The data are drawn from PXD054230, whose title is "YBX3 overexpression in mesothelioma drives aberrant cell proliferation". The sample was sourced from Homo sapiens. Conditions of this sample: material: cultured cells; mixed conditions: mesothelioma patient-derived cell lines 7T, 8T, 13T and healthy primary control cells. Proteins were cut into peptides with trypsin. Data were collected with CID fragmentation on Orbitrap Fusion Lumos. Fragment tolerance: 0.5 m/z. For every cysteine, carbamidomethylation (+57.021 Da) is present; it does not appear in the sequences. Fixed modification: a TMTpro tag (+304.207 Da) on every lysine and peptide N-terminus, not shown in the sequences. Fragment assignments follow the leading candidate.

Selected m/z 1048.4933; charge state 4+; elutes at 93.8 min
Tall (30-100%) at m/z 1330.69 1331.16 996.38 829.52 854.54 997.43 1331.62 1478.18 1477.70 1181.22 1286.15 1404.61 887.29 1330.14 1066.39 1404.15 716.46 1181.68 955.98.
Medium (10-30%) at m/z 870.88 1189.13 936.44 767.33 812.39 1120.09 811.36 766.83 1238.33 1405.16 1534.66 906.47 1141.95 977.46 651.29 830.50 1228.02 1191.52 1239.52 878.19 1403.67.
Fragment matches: 651.29 [y6] | 811.36 [y7] | 996.38 [y9] | 1238.33 [y11] | 766.83 [y13^2] | 977.46 [y17^2] | 1141.95 [y20^2] | 716.46 [b4] | 829.52 [b5] | 1330.14 [b22^2] | 1404.15 [b23^2] | 1477.70 [b24^2] | 1534.66 [b25^2] | 830.50 [b5 M+1] | 997.43 [y9 M+1] | 1239.52 [y11 M+1]
Top candidate: SPNIIFADADLDYAVEQAHQGVFFNQGQCCTAGSR
How sure: high
Close rivals: none
PTMs: only the fixed ones | Molecular formula: C175[13C]7H273N49[15N]2O59S2 | Calculated monoisotopic mass: 4189.9547 Da | Bonds covered: 11 of 34 | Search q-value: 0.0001 | Observed mass: 4189.944 Da | Order not fixed by the main ion series: S1-I4, F6-V15, E16-A18, H19-V22, G27-Q28, C30-R35